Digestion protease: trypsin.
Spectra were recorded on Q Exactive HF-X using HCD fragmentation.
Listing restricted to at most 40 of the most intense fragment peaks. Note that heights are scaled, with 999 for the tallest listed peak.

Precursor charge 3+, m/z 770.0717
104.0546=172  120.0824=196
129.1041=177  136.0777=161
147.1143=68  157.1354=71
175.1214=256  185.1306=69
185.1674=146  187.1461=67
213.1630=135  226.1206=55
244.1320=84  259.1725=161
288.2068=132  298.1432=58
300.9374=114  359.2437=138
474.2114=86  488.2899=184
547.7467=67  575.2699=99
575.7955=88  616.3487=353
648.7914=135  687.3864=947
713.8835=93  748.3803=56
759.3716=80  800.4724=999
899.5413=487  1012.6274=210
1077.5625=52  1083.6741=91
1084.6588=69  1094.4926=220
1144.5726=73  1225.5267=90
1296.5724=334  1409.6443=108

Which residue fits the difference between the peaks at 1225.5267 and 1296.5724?
Gap: 71.0457 | Match: alanine (A) | Residue mass: 71.0371

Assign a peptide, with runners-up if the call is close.
1) DKPEAFAYDGMALVLAQEAIR 98%

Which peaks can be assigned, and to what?
ion	m/z
imm M	104.05
imm F	120.08
imm Y	136.08
int(AL-CO)	157.14
y1	175.12
int(AL)	185.13
int(LV-CO)	185.17
int(LV)	213.16
b2-H2O	226.12
b2	244.13
y2	288.21
int(PEA)	298.14
y3	359.24
y4	488.29
b10++	547.75
y5	616.35
b12++	648.79
y6	687.39
b7	759.37
y7	800.47
y8	899.54
y9	1012.63
y10	1083.67
b10	1094.49
b11	1225.53
b12	1296.57

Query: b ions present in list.
b2, b7, b10, b11 and b12.

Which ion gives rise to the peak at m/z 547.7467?
The ion b10++ gives the peak at m/z 547.7467; it corresponds to the first 10 residues (DKPEAFAYDG), charge 2+.